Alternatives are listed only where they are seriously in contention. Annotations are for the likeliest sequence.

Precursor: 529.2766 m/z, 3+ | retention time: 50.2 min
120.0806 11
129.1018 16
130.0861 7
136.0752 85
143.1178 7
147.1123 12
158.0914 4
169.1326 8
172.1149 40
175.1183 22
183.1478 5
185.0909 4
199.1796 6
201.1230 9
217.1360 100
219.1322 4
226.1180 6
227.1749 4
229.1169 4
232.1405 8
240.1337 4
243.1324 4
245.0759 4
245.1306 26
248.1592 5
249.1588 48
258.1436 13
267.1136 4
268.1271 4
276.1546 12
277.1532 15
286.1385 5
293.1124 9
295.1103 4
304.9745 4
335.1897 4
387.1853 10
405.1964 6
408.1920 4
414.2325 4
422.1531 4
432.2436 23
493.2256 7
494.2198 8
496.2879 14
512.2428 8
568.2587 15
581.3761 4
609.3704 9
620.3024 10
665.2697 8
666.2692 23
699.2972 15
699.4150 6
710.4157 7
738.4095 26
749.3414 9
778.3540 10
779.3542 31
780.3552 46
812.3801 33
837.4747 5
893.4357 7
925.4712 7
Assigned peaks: 147.1123 y1 +K, 248.1592 y2 +T, 335.1897 y3 +S, 432.2436 y4 +P, 620.3024 y6 +GM, 749.3414 y7 +E, 496.2879 b4, 609.3704 b5 +L, 738.4095 b6 +E, 837.4747 b7 +V, 129.1018 y1-H2O, 130.0861 y1-NH3, 414.2325 y4-H2O, 175.1183 b3-H2O++, 240.1337 b4-NH3++, 581.3761 a5, 710.4157 a6
Best hit: RPLELEVEGMPSTK
Confidence in the match: 0.99
Could also be: nothing close
Modified residues: none | Formula: C68H116N18O23S | Precursor mass error: -6.4 ppm | Bond coverage: 9 of 13 | Source protein: Serine/threonine-protein kinase Chk2 (Chek2, Q9Z265) | Taxon: Mus musculus | Measured neutral mass: 1584.808 Da | Residues the ladder does not order: R1-E4, G9-M10
Probably co-isolated: MILMYEEK, 2+, precursor 528.76. Ions: 245.1306 b2, 276.1546 y2, 405.1964 y3, 568.2587 y4, 699.2972 y5, 812.3801 y6

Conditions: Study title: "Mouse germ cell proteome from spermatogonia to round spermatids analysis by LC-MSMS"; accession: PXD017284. Source species: Mus musculus. Conditions of this sample: material: male germ cells; fraction: fraction 1. Protein cleavage by trypsin. Recorded with HCD fragmentation (instrument: Q Exactive HF).